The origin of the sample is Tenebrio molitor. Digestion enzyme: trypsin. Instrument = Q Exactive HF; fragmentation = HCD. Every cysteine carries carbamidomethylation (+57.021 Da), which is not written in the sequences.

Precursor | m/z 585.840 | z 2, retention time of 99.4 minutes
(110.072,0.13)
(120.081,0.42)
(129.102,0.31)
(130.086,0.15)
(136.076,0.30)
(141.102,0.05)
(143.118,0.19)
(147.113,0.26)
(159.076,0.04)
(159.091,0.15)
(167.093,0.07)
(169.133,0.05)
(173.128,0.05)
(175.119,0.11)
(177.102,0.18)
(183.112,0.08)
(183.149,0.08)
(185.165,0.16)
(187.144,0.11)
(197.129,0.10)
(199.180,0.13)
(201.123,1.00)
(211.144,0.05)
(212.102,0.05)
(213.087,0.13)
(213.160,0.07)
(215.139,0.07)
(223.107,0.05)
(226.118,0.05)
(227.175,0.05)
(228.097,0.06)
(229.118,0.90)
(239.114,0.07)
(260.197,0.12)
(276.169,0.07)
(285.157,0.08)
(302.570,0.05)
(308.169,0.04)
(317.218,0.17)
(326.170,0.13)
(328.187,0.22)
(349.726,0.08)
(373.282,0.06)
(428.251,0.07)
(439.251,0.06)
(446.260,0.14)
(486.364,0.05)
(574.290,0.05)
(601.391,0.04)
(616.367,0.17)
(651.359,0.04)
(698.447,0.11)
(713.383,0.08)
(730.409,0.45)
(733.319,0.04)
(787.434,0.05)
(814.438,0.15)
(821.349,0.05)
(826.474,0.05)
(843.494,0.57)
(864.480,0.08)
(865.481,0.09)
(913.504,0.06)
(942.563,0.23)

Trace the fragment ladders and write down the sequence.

Precursor (2+) at m/z 585.840: neutral mass 1169.665 Da.

The y series is read from the C-terminus and starts from water plus a proton (19.018):
y1 147.113: +128.095 = K
y2 260.197: +113.084 = L/I
y3 317.218: +57.021 = G
y4 446.260: +129.042 = E
y6 616.367: +170.107 = possibly A + V, or G + L/I
y7 730.409: +114.042 = N
y8 843.494: +113.085 = L/I
y9 942.563: +99.069 = V
The last y ion falls 228.11 short of MH+, which corresponds to possibly D + L/I, or E + V, or M + P

From a start of one proton (1.007), the b ions read from the N-terminal end:
b2 229.118: +228.111 = possibly D + L/I, or E + V, or M + P
b3 328.187: +99.069 = V

Reading, N- to C-terminus: [gap 228.111]VLN[gap 170.107]EGLK (unresolved stretches are given as masses). Leu and Ile weigh the same, so both are written L.

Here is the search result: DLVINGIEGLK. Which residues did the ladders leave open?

DL accounts for the 228.111 gap (calc. 228.111).
GI accounts for the 170.107 gap (calc. 170.106).
The whole peptide comes to 1169.666 Da, against 1169.665 measured.

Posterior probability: 99%
Fragment matches:
ion	m/z
y1 +K	147.11
y2 +L	260.20
y3 +G	317.22
y4 +E	446.26
y6 +GI	616.37
y7 +N	730.41
y8 +I	843.49
y9 +V	942.56
b2 +DL	229.12
b3 +V	328.19
y1-18	129.10
y1-17	130.09
y4-18	428.25
y7-17	713.38
y8-17	826.47
a2	201.12
int(LV-28)	185.17
int(LV)	213.16
int(ING)	285.16